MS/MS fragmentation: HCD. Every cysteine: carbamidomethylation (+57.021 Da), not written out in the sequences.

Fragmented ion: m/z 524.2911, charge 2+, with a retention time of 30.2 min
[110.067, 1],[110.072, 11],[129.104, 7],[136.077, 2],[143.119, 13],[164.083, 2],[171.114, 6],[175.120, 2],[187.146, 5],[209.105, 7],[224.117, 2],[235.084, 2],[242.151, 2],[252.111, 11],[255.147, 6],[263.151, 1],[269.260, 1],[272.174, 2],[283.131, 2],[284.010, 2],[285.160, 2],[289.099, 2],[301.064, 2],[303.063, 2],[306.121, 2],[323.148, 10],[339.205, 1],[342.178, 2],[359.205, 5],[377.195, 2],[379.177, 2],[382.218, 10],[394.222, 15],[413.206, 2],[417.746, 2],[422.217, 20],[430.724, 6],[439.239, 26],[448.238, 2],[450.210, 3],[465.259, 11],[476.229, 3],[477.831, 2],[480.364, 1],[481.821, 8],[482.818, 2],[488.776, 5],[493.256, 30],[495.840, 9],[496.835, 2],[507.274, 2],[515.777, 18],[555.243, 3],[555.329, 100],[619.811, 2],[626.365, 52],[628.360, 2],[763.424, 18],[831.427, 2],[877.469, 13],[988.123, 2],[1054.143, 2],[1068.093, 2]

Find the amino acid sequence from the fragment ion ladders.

The uncharged mass of the precursor at m/z 524.2911 (2+) is 1046.568 Da.

y ions, from the C-terminus, starting at water plus a proton (19.018):
y1 175.120: +156.102 = R
y2 272.174: +97.054 = P
y3 359.205: +87.031 = S
y5 555.329: +196.124 = a gap that may be P + V (this step gives no order)
y6 626.365: +71.036 = A
y7 763.424: +137.059 = H
y8 877.469: +114.045 = N
Step from the last y ion to MH+: 170.11 = a gap that may be A + V, or G + L/I (this step gives no order)

From the N-terminus, the b series, with one proton (1.007) as its origin:
b2 171.114: +170.107 = a gap that may be A + V, or G + L/I (this step gives no order)
b3 285.160: +114.046 = N
b4 422.217: +137.057 = H
b5 493.256: +71.039 = A

These singly charged ions give only part of the sequence: <gap 170.107>NHA<gap 196.124>SPR.

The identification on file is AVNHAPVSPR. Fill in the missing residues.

The gap of 170.107 is AV, calculated 170.106.
The gap of 196.124 is PV, calculated 196.121.
Calculated mass 1046.562 Da; observed 1046.568 Da.

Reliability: firm
Assignments: {"y1": 175.120, "y2": 272.174, "y3": 359.205, "y5": 555.329, "y6": 626.365, "y7": 763.424, "y7++": 382.218, "y8": 877.469, "y8++": 439.239, "y9++": 488.776, "b2": 171.114, "b3": 285.160, "b4": 422.217, "b5": 493.256, "y2-NH3": 255.147, "y3-NH3": 342.178, "y8-NH3++": 430.724, "b5-NH3": 476.229, "a2": 143.119, "a4": 394.222, "a5": 465.259, "parent-NH3++": 515.777, "internal HA": 209.105, "internal NH-CO": 224.117, "internal NH": 252.111, "internal NHA": 323.148, "imm. H": 110.072}